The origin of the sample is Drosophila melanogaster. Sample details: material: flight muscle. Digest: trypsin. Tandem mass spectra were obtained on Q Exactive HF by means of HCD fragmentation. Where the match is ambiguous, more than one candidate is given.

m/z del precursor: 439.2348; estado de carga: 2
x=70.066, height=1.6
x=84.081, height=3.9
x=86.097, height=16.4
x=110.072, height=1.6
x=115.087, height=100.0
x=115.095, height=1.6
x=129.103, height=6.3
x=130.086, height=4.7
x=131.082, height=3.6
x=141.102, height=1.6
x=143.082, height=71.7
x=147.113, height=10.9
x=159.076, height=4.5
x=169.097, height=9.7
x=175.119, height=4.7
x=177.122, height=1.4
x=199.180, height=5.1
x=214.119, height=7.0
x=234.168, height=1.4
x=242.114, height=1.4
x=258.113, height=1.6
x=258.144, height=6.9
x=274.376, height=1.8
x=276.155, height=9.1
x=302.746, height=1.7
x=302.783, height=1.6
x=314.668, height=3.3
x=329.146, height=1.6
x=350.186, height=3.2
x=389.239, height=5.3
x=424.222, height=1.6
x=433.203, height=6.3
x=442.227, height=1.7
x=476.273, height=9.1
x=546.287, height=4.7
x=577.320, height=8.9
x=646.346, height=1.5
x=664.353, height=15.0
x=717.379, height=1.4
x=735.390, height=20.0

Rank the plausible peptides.
1) AAASTSLEK (99%)

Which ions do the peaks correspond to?
imm K-NH3	84.081
imm L/I	86.097
a2	115.087
y1-H2O	129.103
y1-NH3	130.086
internal AS-CO	131.082
b2	143.082
y1	147.113
internal AS	159.076
b3	214.119
y2-H2O	258.144
y2	276.155
y3	389.239
y4	476.273
y5	577.320
y6-H2O	646.346
y6	664.353
y7-H2O	717.379
y7	735.390

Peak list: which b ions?
b2 and b3.

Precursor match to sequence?
The computed m/z is 439.2349; the error is therefore -0.2 ppm.

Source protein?
Actin-87E (Act87E, P10981), residues 231 to 239 (shared; other genes: 5).

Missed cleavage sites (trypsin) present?
No missed sites.